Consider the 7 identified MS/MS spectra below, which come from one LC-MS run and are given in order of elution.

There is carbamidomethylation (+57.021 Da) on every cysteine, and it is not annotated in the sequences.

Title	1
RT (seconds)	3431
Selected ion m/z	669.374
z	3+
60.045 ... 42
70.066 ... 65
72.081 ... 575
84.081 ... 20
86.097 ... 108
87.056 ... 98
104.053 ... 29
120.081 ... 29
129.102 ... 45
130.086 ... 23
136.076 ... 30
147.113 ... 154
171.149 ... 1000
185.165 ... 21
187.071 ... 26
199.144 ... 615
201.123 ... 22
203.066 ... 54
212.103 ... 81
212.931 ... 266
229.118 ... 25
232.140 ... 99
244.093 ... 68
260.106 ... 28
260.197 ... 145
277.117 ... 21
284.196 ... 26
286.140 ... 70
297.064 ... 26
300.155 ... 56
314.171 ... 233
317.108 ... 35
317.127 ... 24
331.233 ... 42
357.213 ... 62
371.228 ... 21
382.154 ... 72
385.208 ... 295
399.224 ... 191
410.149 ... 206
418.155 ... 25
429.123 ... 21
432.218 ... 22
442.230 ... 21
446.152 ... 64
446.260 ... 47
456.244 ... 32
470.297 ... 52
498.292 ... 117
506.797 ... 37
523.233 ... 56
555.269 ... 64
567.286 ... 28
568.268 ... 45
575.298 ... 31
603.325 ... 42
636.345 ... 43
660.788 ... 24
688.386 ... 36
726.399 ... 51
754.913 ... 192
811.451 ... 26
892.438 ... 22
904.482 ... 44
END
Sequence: VVDALGNPIDGKGPIKAEGR
Reliability: 90%
Modified residues: none; Molecular formula: C87H148N26O28; Backbone bonds with an ion: 9 of 19
Peaks accounted for: y2 232.140; y4 432.218; y10++ 506.797; y14++ 726.399; y15++ 754.913; y16++ 811.451; y18++ 904.482; y18+++ 603.325; y19+++ 636.345; b2 199.144; b3 314.171; b4 385.208; b5 498.292; a2 171.149; a4 357.213; a5 470.297; internal-DA 187.071; internal-ID-CO 201.123; internal-NP 212.103; internal-ID 229.118; internal-VDA 286.140; internal-DAL 300.155; internal-VDAL 399.224; imm(P) 70.066; imm(V) 72.081; imm(K-NH3) 84.081; imm(L/I) 86.097; imm(N) 87.056

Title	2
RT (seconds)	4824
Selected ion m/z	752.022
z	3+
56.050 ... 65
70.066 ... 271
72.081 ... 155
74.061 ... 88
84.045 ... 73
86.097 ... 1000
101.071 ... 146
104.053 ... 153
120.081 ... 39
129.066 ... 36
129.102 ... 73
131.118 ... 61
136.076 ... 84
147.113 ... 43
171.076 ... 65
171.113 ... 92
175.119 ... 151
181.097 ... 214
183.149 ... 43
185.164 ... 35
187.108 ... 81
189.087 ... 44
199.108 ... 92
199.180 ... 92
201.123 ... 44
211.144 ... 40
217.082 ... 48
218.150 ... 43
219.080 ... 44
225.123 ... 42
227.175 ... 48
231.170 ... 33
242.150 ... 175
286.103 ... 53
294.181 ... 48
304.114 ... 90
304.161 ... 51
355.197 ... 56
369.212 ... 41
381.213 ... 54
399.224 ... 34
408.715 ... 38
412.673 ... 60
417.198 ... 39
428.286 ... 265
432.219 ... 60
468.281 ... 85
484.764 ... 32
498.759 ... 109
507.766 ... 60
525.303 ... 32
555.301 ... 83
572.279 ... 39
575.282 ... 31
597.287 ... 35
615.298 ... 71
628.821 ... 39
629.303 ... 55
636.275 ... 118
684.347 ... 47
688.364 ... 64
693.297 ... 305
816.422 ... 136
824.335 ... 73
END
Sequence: IPSAVGYQPTLSTDMGGM[+15.9949]QER
Reliability: 99%
Modified residues: oxidation on M18; Molecular formula: C94H152N26O34S2; Backbone bonds with an ion: 12 of 20
Peaks accounted for: y1 175.119; y2 304.161; y3 432.219; y5 636.275; y6 693.297; y7 824.335; y7++ 412.673; b2 211.144; b4 369.212; b5 468.281; b6 525.303; b7 688.364; b8 816.422; y5-CH4SO 572.279; y6-CH4SO 629.303; a2 183.149; internal-ST-H2O 171.076; internal-AV 171.113; internal-PT-H2O 181.097; internal-ST 189.087; internal-PT 199.108; internal-LS 201.123; internal-TD 217.082; internal-STD-H2O 286.103; internal-STD 304.114; internal-PSAV 355.197; internal-PTLS 399.224; internal-LSTD 417.198; internal-PSAVGY 575.282; internal-PTLSTD 615.298; imm(P) 70.066; imm(V) 72.081; imm(T) 74.061; imm(E-H2O) 84.045; imm(L/I) 86.097; imm(Q) 101.071; imm(M) 104.053; imm(Y) 136.076

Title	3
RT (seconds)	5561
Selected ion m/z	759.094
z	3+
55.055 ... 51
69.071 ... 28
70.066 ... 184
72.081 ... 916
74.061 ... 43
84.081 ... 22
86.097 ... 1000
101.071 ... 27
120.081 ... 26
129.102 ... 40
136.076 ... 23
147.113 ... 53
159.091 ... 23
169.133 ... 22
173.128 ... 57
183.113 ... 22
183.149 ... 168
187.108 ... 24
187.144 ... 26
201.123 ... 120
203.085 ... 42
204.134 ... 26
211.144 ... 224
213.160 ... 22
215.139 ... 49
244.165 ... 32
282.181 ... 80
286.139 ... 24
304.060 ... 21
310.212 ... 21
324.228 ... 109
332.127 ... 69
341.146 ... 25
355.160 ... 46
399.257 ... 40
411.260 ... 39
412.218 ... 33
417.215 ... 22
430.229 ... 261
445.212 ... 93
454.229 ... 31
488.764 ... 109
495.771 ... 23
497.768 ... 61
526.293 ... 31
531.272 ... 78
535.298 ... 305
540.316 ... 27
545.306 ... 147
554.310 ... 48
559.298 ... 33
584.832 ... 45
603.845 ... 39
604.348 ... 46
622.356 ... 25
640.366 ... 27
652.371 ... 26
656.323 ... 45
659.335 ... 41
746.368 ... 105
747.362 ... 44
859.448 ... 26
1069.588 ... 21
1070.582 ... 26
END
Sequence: VTVVGGHSGVTIVPLLSQTPEGK
Reliability: 99%
Modified residues: none; Molecular formula: C101H171N27O32; Backbone bonds with an ion: 13 of 22
Peaks accounted for: y1 147.113; y1++ 74.061; y2 204.134; y4 430.229; y5 531.272; y6 659.335; y7 746.368; y8 859.448; y10 1069.588; y10++ 535.298; y11++ 584.832; b2 201.123; b4 399.257; b11++ 497.768; b12++ 554.310; b13++ 603.845; b14++ 652.371; y1-H2O 129.102; y2-NH3 187.108; y4-H2O 412.218; y10-H2O++ 526.293; b2-H2O 183.113; b3-H2O 282.181; b11-H2O++ 488.764; b12-H2O++ 545.306; a2 173.128; internal-PL-CO 183.149; internal-TI-CO 187.144; internal-PL 211.144; internal-IV 213.160; internal-TI 215.139; internal-IVP 310.212; internal-PLL 324.228; internal-TIVP 411.260; internal-PLLSQT 640.366; imm(P) 70.066; imm(V) 72.081; imm(K-NH3) 84.081; imm(L/I) 86.097; imm(Q) 101.071; b13++ isotope 604.348

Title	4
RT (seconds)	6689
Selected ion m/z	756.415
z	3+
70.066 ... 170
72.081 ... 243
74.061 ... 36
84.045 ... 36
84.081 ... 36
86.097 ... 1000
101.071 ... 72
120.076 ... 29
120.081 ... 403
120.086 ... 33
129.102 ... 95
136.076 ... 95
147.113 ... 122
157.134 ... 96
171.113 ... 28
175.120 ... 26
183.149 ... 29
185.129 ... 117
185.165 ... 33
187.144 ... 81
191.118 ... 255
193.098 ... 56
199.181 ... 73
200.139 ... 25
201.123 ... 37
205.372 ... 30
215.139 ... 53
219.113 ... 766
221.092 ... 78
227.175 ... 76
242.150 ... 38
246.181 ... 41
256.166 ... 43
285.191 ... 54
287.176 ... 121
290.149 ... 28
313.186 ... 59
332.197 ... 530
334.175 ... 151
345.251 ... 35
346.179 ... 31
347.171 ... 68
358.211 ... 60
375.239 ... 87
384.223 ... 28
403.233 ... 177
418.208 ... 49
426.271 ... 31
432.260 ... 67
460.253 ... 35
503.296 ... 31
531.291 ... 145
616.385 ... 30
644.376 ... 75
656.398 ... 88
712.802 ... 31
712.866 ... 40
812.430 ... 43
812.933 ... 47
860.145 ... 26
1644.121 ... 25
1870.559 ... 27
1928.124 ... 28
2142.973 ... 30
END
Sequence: FALAGALGCAVTHGALTPVDVVK
Reliability: 90%
Modified residues: only the fixed ones; Molecular formula: C102H167N27O29S; Backbone bonds with an ion: 10 of 22
Peaks accounted for: y1 147.113; y1++ 74.061; y2 246.181; y3 345.251; y6 656.398; y16++ 812.430; b2 219.113; b3 332.197; b4 403.233; b5 460.253; b6 531.291; b7 644.376; y1-H2O 129.102; a2 191.118; a4 375.239; a5 432.260; a6 503.296; a7 616.385; internal-AL-CO 157.134; internal-LG 171.113; internal-AL 185.129; internal-LT-CO 187.144; internal-VT 201.123; internal-LT 215.139; internal-LAG 242.150; internal-ALA 256.166; internal-ALAG 313.186; imm(P) 70.066; imm(V) 72.081; imm(K-NH3) 84.081; imm(L/I) 86.097; imm(F) 120.081; y16++ isotope 812.933

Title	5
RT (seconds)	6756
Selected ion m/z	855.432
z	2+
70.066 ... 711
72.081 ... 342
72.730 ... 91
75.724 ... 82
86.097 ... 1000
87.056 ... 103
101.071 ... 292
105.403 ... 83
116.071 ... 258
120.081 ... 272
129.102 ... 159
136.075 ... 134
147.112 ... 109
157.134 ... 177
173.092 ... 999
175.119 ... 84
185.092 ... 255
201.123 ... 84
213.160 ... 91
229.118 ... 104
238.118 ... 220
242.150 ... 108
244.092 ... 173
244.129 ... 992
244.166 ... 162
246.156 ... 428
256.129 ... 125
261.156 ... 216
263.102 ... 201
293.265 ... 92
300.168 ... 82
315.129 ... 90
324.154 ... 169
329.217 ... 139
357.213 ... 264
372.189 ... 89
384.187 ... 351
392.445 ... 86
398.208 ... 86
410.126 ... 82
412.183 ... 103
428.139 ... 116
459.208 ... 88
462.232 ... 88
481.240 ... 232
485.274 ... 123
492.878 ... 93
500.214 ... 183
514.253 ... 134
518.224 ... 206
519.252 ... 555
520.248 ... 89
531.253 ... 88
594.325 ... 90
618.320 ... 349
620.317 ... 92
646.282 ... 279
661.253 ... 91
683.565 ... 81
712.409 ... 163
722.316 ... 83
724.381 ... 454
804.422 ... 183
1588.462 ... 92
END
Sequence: FDPSAQFLSVVGTDAR
Reliability: 99%
Modified residues: none; Molecular formula: C76H116N20O25; Backbone bonds with an ion: 9 of 15
Peaks accounted for: y1 175.119; y2 246.156; y4 462.232; y5 519.252; y6 618.320; y8 804.422; y14++ 724.381; b2 263.102; b5 518.224; b6 646.282; b5-H2O 500.214; internal-PSA-H2O 238.118; internal-PSA 256.129; internal-PSAQ 384.187; internal-PSAQF 531.253; imm(P) 70.066; imm(V) 72.081; imm(L/I) 86.097; imm(Q) 101.071; imm(F) 120.081
Apparently also in the isolation window: TAAIQGSGWGWLGYNK/2 at m/z 854.93, with y1 147.112; b2 173.092; b3 244.129; y2 261.156; b4 357.213; y4 481.240; b5 485.274; y5 594.325

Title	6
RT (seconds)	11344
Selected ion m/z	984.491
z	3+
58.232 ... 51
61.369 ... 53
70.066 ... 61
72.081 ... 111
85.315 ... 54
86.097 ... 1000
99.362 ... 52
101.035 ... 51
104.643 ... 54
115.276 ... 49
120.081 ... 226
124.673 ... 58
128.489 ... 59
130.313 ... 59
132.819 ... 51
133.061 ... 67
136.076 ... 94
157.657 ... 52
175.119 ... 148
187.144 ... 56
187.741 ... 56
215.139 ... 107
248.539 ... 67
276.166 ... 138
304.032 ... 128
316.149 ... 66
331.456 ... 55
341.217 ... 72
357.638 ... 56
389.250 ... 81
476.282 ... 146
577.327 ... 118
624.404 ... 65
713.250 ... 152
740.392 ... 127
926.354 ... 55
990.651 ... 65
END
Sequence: TLSSAAQTSIEIDSLFDGIDFYTSITR
Reliability: 90%
Modified residues: none; Molecular formula: C130H203N31O47; Backbone bonds with an ion: 7 of 26
Peaks accounted for: y1 175.119; y2 276.166; y3 389.250; y4 476.282; y5 577.327; y6 740.392; b2 215.139; a2 187.144; internal-IDS 316.149; imm(L/I) 86.097; imm(F) 120.081; imm(Y) 136.076

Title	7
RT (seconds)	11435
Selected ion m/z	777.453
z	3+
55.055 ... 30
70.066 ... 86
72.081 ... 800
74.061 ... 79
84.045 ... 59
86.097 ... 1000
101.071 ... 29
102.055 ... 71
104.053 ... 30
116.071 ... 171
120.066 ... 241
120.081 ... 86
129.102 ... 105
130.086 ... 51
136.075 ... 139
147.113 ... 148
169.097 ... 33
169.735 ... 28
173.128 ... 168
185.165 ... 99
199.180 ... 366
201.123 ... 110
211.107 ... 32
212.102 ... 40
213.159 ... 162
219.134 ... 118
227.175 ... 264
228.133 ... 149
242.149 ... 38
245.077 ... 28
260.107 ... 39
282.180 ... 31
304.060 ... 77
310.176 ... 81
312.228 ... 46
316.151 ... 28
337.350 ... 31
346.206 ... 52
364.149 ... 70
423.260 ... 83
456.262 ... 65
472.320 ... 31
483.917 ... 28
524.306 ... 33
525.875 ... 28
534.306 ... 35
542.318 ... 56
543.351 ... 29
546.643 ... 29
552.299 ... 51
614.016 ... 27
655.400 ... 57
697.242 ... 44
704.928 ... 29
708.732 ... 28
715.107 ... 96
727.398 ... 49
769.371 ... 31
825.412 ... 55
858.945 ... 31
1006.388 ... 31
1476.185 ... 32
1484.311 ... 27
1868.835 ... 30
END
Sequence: IIPAIATTTALAVGLVCLELYK
Reliability: 90%
Modified residues: only the fixed ones; Molecular formula: C108H184N24O30S; Backbone bonds with an ion: 6 of 21
Peaks accounted for: y1 147.113; y1++ 74.061; y2 310.176; y3 423.260; y4 552.299; y6 825.412; b2 227.175; y1-H2O 129.102; y1-NH3 130.086; a2 199.180; internal-PA 169.097; internal-LV-CO 185.165; internal-LV 213.159; internal-AVG 228.133; internal-VC 260.107; internal-IPA 282.180; imm(P) 70.066; imm(V) 72.081; imm(E-H2O) 84.045; imm(L/I) 86.097; imm(E) 102.055; imm(Y) 136.075

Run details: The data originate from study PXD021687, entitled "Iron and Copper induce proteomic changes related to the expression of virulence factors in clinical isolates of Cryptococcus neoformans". The sample was sourced from Cryptococcus neoformans VNI. Sample conditions: strain: clinical isolate 2807 (VNI); material: cytoplasmic protein extract of yeast cells; medium: minimal medium. Proteolysis was carried out with trypsin. Data acquired on Q Exactive HF.